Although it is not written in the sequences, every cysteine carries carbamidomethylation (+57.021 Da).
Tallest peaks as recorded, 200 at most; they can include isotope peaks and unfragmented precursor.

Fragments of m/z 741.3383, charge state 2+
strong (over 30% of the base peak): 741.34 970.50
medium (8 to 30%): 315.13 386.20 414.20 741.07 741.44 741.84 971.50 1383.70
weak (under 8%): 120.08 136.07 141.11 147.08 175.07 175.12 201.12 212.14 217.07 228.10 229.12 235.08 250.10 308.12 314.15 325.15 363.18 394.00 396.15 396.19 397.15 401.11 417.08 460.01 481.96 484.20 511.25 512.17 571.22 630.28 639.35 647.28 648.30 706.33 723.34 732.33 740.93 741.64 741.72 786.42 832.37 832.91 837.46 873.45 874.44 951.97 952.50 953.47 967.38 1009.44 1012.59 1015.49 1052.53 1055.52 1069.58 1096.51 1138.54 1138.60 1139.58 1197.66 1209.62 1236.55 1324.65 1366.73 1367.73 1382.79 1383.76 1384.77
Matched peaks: 970.50 (y8); 741.34 (prec²⁺); 971.50 (y8 M+1); 414.20 (b5-H3PO4); 315.13 (b4-H3PO4); 228.10 (b3-H2O); 873.45 (y7); 639.35 (y5); 512.17 (b5); 1069.58 (y9); 952.50 (y8-H2O); 786.42 (y6); 1138.60 (y10-H3PO4); 732.33 (prec-H2O²⁺); 175.07 (b2); 175.12 (y1); 136.07 (immonium Y); 953.47 (y8-NH3); 511.25 (b6-H3PO4); 1209.62 (y11-H3PO4); 147.08 (a2); 832.37 (b9-H3PO4); 1052.53 (y9-NH3); 1236.55 (y10); 1096.51 (b11-H3PO4)
Peptide: SSAS[+79.9663]VPSFSTYLR - 90%
Modified residues: phosphorylation on S4
Calculated mass: 1480.6599 Da
Explained intensity: 62%

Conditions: Recorded for this sample: organism: Physcomitrella patens. The proteins underwent trypsin digestion. Which instrument? TripleTOF 5600.